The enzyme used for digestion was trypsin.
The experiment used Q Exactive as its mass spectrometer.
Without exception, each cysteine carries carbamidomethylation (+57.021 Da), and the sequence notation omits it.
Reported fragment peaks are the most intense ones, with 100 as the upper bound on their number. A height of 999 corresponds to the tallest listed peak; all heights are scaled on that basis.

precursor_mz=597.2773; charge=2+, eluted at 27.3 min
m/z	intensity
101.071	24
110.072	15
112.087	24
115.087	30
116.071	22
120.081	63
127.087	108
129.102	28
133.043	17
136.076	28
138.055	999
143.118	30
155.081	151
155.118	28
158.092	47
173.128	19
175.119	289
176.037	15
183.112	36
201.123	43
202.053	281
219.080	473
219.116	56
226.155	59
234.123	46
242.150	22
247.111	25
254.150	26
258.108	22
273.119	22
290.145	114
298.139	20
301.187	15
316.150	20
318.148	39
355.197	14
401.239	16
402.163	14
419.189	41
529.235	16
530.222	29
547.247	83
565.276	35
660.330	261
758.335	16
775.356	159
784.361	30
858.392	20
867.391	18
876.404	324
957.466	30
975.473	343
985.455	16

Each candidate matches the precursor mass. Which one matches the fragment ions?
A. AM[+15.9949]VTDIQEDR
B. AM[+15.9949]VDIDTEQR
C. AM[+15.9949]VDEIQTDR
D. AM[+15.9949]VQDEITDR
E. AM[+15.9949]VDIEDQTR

Result: A, AM[+15.9949]VTDIQEDR. How many b and y ions match? 8 for A, 5 for B, 6 for C, 6 for D and 5 for E.

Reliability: high
Fragment matches: {"219.080": "b2", "975.473": "y8", "876.404": "y7", "175.119": "y1", "660.330": "y5", "155.081": "b2-CH4SO", "290.145": "y2", "547.247": "y4", "219.116": "int M[+15.9949]V-CO", "158.092": "y1-NH3", "201.123": "int VT", "318.148": "b3", "183.112": "int VT-H2O", "565.276": "precursor-CH4SO^2+", "957.466": "y8-H2O", "530.222": "y4-NH3", "254.150": "b3-CH4SO", "247.111": "int M[+15.9949]V", "101.071": "imm Q", "112.087": "imm R-NH3", "242.150": "int IQ", "273.119": "y2-NH3", "258.108": "int QE", "316.150": "int VTD", "858.392": "y7-H2O", "298.139": "int VTD-H2O", "173.128": "int VT-CO", "529.235": "y4-H2O", "758.335": "b7-NH3", "402.163": "y3-NH3", "355.197": "b4-CH4SO"}